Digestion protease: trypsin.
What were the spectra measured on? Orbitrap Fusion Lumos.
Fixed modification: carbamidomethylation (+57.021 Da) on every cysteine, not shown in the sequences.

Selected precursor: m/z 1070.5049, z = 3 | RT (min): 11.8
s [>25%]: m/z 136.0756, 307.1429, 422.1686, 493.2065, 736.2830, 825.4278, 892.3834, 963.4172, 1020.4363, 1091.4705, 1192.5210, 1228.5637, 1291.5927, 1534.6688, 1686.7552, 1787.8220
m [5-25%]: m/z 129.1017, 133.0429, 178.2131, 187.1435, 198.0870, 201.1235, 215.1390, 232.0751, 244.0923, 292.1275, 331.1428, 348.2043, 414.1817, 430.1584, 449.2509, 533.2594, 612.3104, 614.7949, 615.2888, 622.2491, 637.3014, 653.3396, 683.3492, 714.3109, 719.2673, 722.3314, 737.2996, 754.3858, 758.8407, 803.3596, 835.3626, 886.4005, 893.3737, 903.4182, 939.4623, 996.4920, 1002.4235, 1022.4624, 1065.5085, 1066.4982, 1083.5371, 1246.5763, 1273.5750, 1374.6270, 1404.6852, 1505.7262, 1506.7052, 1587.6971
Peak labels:
y_2 +CK 307.1429
y_3 +D 422.1686
y_4 +A 493.2065
y_5 +E 622.2491
y_6 +N 736.2830
y_7 +V 835.3626
y_8 +G 892.3834
y_9 +A 963.4172
y_10 +G 1020.4363
y_11 +A 1091.4705
y_12 +T 1192.5210
y_13 +V 1291.5927
y_14 +L 1404.6852
y_15 +T 1505.7262
y_24++ 1228.5637
b_4 449.2509
b_5 +Y 612.3104
b_6 +A 683.3492
b_7 +A 754.3858
b_8 +A 825.4278
b_9 +N 939.4623
b_10 +G 996.4920
b_11 +S 1083.5371
b_12 +Y 1246.5763
b_13 +Q 1374.6270
b_14 +C 1534.6688
b_15++ +A 803.3596
b_17++ +VT 903.4182
y_1-H2O 129.1017
y_6-NH3 719.2673
y_10-H2O 1002.4235
y_13-H2O 1273.5750
y_13-H2O++ 637.3014
b_11-H2O 1065.5085
b_11-NH3 1066.4982
b_11-H2O++ 533.2594
b_12-H2O++ 614.7949
b_12-NH3++ 615.2888
b_14-H2O++ 758.8407
b_15-H2O 1587.6971
b_16-H2O 1686.7552
b_17-H2O 1787.8220
TL-CO internal 187.1435
VT internal 201.1235
TL internal 215.1390
CA internal 232.0751
NE internal 244.0923
YQ internal 292.1275
CAV internal 331.1428
PLH internal 348.2043
NEAD internal 430.1584
PLHYAA internal 653.3396
immonium C(cam) 133.0429
immonium Y 136.0756
Shortlist:
#1 TPLHYAAANGSYQCAVTLVTAGAGVNEADCK, high
Formula: C136H213N39O47S2 | Error: +0.3 ppm | Matched intensity: 91% | Bond coverage: 26 of 30 | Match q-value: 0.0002 | Measured neutral mass: 3208.493 Da | Residues whose order the peaks leave open: T1-H4, C30-K31